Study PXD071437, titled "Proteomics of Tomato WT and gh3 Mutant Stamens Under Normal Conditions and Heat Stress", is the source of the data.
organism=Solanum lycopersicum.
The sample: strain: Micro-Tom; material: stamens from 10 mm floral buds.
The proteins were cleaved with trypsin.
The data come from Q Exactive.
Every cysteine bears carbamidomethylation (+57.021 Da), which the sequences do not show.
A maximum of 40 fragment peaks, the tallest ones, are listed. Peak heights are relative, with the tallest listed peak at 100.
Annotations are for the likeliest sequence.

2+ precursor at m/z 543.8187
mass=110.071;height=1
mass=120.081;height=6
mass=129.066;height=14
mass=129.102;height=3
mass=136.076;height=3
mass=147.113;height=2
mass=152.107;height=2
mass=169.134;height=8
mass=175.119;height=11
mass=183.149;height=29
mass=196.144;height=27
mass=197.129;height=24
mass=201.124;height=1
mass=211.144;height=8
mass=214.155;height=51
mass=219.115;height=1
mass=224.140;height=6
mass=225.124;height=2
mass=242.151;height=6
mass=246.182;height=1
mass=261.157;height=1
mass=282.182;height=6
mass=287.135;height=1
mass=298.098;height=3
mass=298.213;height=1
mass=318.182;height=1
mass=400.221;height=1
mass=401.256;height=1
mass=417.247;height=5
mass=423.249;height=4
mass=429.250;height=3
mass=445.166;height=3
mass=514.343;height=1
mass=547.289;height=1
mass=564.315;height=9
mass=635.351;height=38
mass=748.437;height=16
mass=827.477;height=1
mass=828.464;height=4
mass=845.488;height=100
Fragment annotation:
* 120.08 = immonium F
* 175.12 = y1
* 183.15 = internal IP-CO
* 211.14 = internal IP
* 214.16 = a2
* 219.12 = internal AF
* 224.14 = b2-H2O
* 225.12 = b2-NH3
* 242.15 = b2
* 282.18 = internal PIA
* 287.14 = y2-NH3
* 318.18 = y5^2
* 400.22 = y3-NH3
* 417.25 = y3
* 423.25 = y7^2
* 429.25 = internal PIAF
* 547.29 = y4-NH3
* 564.32 = y4
* 635.35 = y5
* 748.44 = y6
* 827.48 = y7-H2O
* 828.46 = y7-NH3
* 845.49 = y7
Match: QIPIAFLER 70%; alternatively QLPIAFLER 30%
Measured neutral mass: 1085.623 Da